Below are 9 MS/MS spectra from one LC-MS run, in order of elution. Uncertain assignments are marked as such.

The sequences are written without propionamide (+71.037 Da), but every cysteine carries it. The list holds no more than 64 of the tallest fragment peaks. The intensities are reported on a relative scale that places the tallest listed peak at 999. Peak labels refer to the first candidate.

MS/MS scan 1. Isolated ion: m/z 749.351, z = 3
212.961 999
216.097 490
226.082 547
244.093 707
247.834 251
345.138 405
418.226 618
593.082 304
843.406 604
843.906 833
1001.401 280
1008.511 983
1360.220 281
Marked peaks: 418.23: y4; 1008.51: y9; 843.41: y16++; 244.09: b2 +NE; 345.14: b3 +T; 226.08: b2-H2O; 216.10: a2; 843.91: y16++ M+1
Match: NETSQPTTSGSFPINEHPSSK as its M+1 isotope - fairly high
Theoretical neutral mass: 2244.0295 Da
Source protein: Synaptotagmin-like protein 2 (SYTL2, A6QP06)
Organism: Bos taurus
Stretches of unproven order: N1-E2, S4-Q5, P6-F12, P13-H17, P18-K21

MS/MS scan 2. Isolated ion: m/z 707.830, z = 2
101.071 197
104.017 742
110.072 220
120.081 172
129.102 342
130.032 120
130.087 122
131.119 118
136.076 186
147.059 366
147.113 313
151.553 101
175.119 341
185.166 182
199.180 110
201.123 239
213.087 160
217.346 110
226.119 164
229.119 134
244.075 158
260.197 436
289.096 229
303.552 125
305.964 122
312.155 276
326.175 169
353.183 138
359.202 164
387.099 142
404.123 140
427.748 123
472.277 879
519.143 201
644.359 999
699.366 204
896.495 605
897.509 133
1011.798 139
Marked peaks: 147.11: y1 +K; 260.20: y2 +L; 472.28: y4 +PD; 896.50: y8; 289.10: b2 +CN; 404.12: b3 +D; 519.14: b4 +D; 129.10: y1-H2O; 130.09: y1-NH3; 387.10: b3-NH3; 147.06: a1; 312.16: PDV internal
Match: CNDDPDVLPDLK - high
Theoretical neutral mass: 1413.6446 Da
Termini: one end was not made by the enzyme
Stretches of unproven order: C1-N2, P5-L8, P9-D10

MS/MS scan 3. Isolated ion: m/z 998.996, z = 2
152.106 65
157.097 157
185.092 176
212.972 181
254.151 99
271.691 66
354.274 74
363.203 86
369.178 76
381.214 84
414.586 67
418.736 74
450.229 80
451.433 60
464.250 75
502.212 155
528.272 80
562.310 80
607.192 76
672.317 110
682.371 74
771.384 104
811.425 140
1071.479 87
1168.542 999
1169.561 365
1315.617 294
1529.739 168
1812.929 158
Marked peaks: 528.27: y5; 1071.48: y10; 1168.54: y11 +P; 1315.62: y12 +F; 1529.74: y14 +TL; 1812.93: y17 +PSV; 185.09: b2 +SP; 369.18: b4 +PS; 682.37: b7 +VTL; 450.23: b5-H2O; 811.43: b8-H2O; 157.10: a2; 254.15: a3; 381.21: PPSV internal
Match: SPPSVTLFPPSTEELN[Ammonia-loss]GNK - very low / SPPSVTLFPPSTEELNGN[Ammonia-loss]K - very low
The site of the modification is ambiguous.

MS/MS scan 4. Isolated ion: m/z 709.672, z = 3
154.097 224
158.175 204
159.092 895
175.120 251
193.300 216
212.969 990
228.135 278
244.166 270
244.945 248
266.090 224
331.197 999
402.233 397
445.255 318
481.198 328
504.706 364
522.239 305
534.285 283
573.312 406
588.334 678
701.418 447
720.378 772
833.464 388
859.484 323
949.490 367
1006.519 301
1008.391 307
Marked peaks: 175.12: y1 +R; 445.26: y4 +AAQ; 573.31: y5 +Q; 720.38: y6 +F; 833.46: y7 +L; 1008.39: b8; 504.71: b8++
Match: FRDM[Oxidation]SPEEVADLFQAAQR as its M+1 isotope - fairly high
Theoretical neutral mass: 2124.9899 Da
Source protein: Bis(5'-adenosyl)-triphosphatase (FHIT, Q1KZG4)
Organism: Bos taurus
Stretches of unproven order: F1-E8, V9-D11, A15-Q17

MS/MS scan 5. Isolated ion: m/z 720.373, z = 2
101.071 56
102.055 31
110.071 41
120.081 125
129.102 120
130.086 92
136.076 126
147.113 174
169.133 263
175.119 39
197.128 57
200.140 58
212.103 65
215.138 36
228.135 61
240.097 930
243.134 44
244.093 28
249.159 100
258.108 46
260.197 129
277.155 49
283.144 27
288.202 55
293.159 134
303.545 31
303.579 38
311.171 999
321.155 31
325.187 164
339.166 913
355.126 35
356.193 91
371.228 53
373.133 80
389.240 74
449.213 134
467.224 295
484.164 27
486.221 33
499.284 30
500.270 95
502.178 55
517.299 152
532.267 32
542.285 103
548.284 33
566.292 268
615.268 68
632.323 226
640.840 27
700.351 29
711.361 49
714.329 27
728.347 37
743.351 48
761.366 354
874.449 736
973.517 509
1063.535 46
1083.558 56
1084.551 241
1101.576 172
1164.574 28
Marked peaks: 147.11: y1 +K; 260.20: y2 +L; 389.24: y3 +E; 517.30: y4 +Q; 632.32: y5 +D; 761.37: y6 +E; 874.45: y7 +L; 973.52: y8 +V; 1101.58: y9 +Q; 240.10: b3 +[Formyl]-GGP; 339.17: b4 +V; 467.22: b5 +Q; 566.29: b6 +V; 129.10: y1-H2O; 130.09: y1-NH3; 371.23: y3-H2O; 499.28: y4-H2O; 500.27: y4-NH3; 743.35: y6-H2O; 1083.56: y9-H2O; 1084.55: y9-NH3; 542.29: y9-H2O++; 640.84: y11-NH3++; 321.16: b4-H2O; 449.21: b5-H2O; 548.28: b6-H2O; 212.10: a3; 311.17: a4; 711.36: precursor-H2O++; 169.13: PV-CO internal; 197.13: PV internal; 200.14: VQ-CO internal; 215.14: LE-CO internal; 228.14: VQ internal; 243.13: LE internal; 244.09: DQ internal; 258.11: QE internal; 325.19: PVQ internal; 355.13: EDQ-H2O internal; 373.13: EDQ internal; 486.22: LEDQ internal; 502.18: EDQE internal; 101.07: immonium Q; 102.06: immonium E
Match: [Formyl]-GGPVQVLEDQELK - fairly high
Theoretical neutral mass: 1438.7304 Da
Source protein: Methanethiol oxidase (SELENBP1, Q2KJ32)
Organism: Bos taurus
Stretches of unproven order: G1-P3

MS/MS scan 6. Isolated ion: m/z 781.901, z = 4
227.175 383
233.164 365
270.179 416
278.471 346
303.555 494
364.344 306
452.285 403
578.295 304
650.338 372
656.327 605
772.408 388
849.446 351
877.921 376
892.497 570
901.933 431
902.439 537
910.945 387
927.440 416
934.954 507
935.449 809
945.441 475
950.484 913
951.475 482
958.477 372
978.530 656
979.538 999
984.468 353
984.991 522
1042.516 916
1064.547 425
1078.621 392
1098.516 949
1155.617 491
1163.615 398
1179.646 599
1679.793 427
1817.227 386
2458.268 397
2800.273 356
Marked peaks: 656.33: y5; 927.44: y8 +GVD; 984.47: y9 +G; 1098.52: y11 +GG; 877.92: y18++; 935.45: y19++ +N[Deamidated]; 984.99: y20++ +V; 1155.62: b11
Match: GDITKLEVDAIVN[Deamidated]AANSSLLGGGGVDGCIHR as its M+1 isotope - low / GDITKLEVDAIVNAANSSLLGGGGVDGCIHR as its M+2 isotope - very low / GDITKLEVDAIVNAAN[Deamidated]SSLLGGGGVDGCIHR as its M+1 isotope - very low
The 1 Da shift has two readings: isotope or deamidation.

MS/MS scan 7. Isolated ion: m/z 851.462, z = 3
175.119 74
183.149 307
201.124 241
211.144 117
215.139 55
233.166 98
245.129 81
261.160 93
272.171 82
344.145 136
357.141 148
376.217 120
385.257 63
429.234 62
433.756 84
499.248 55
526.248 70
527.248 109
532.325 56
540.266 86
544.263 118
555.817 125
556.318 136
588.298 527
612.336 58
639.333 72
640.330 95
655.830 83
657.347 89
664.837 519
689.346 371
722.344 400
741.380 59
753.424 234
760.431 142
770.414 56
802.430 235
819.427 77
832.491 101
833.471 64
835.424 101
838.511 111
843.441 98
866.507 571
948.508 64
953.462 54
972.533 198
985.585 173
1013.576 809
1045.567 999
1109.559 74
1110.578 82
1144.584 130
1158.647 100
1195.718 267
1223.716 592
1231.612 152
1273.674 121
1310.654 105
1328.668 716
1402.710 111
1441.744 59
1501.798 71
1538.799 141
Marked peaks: 376.22: y3 +TQK; 588.30: y5 +PD; 689.35: y6 +T; 802.43: y7 +L; 972.53: y9 +GL; 1144.58: y11 +GD; 1231.61: y12 +S; 1328.67: y13 +P; 664.84: y13++; 1441.74: y14 +L; 1538.80: y15 +P; 843.44: y16++ +F; 753.42: b7; 866.51: b8 +I; 433.76: b8++; 1013.58: b9 +F; 555.82: b10++ +P; 1223.72: b11 +L; 1310.65: y13-H2O; 655.83: y13-H2O++; 838.51: a8; 985.59: a9; 1195.72: a11; 183.15: PI-CO internal; 201.12: IS internal; 211.14: PI internal; 215.14: LT internal; 233.17: IF-CO internal; 245.13: FP internal; 261.16: IF internal; 357.14: PSGD internal; 527.25: PSGDGL internal; 556.32: b10++ M+1
Match: ERPISLGIFPLPSGDGLLTPDTQK as its M+1 isotope - high
Theoretical neutral mass: 2550.3694 Da
Source protein: C-Jun-amino-terminal kinase-interacting protein 4 (SPAG9, A0A3Q1NAH5)
Organism: Bos taurus
Stretches of unproven order: E1-G7, G14-D15, G16-L17, P20-D21, T22-K24

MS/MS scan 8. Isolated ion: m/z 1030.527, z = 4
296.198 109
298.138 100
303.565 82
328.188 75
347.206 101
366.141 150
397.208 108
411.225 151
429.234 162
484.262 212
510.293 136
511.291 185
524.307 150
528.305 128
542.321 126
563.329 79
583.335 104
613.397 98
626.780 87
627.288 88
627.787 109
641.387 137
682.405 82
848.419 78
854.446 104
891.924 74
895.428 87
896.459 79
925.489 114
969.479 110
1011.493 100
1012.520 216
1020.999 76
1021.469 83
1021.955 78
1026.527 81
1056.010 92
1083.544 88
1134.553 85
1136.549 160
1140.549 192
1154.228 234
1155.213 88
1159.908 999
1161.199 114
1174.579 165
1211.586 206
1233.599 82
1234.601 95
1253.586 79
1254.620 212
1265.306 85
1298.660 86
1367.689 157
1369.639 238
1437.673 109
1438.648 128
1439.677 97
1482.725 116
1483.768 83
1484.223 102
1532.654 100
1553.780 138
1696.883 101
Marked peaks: 347.21: y3 +ATR; 484.26: y4 +H; 583.34: y5 +V; 682.41: y6 +V; 854.45: y8 +GD; 925.49: y9 +A; 1012.52: y10 +S; 1254.62: y12 +NQ; 1367.69: y13 +L; 1482.73: y14 +D; 1553.78: y15 +A; 848.42: y17++ +AA; 969.48: y19++ +NQ; 1233.60: y24++; 1484.22: y28++; 1159.91: y33+++; 528.31: b5; 641.39: b6 +L; 510.29: b5-H2O; 613.40: a6; 328.19: LVD internal; 511.29: PPSTK internal
Match: LLVDSLPPSTKPFQEAQSELNQAAADLNQSAGDVVHATR as its M+1 isotope - fairly high
Theoretical neutral mass: 4117.0716 Da
Source protein: Talin 2 (TLN2, F1MQI1)
Organism: Bos taurus
Stretches of unproven order: L1-S5, P7-K11, P12-E15, A16-L20, N21-Q22, N28-Q29, G32-D33, A37-R39

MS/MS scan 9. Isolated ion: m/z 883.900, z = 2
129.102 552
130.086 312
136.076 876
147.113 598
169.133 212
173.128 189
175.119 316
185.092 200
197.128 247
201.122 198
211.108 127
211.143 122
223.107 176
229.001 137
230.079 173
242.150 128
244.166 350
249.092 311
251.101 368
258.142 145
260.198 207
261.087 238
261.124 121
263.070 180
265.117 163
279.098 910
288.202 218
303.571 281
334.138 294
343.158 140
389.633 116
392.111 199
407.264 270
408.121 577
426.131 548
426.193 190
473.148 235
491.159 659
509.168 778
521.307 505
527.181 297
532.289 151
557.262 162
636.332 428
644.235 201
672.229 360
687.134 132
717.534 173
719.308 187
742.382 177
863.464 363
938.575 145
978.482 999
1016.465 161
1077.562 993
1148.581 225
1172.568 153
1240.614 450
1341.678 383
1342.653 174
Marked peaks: 147.11: y1 +K; 260.20: y2 +L; 407.26: y3 +F; 521.31: y4 +N; 636.33: y5 +D; 863.46: y7 +NI; 978.48: y8 +D; 1077.56: y9 +V; 1240.61: y10 +Y; 1341.68: y11 +T; 279.10: b2 +[Formyl]-SY; 426.13: b3 +M[Oxidation]; 527.18: b4 +T; 129.10: y1-H2O; 130.09: y1-NH3; 261.09: b2-H2O; 408.12: b3-H2O; 509.17: b4-H2O; 672.23: b5-H2O; 251.10: a2; 230.08: DN internal; 249.09: M[Oxidation]T internal; 265.12: TY internal; 343.16: DNI internal; 136.08: immonium Y
Match: [Formyl]-SYM[Oxidation]TYVDNIDNFLK - fairly high
Theoretical neutral mass: 1765.7869 Da
Source protein: Sodium/potassium-transporting ATPase subunit beta (ATP1B1, G3MWR4)
Organism: Bos taurus
Stretches of unproven order: S1-Y2, N8-I9

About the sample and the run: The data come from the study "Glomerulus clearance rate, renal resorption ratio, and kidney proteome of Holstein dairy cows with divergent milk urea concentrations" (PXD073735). The specimen is from Bos taurus. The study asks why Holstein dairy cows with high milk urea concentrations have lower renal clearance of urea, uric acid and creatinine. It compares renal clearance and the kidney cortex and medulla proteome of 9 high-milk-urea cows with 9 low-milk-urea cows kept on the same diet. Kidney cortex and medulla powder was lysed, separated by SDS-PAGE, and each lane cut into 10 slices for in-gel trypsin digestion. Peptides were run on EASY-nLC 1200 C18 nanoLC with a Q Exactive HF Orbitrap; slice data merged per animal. Recorded for this sample: strain: German Holstein; material: kidney cortex and medulla; medium: total mixed ration, 15% crude protein. The proteins were cleaved with trypsin. Instrument | Q Exactive HF.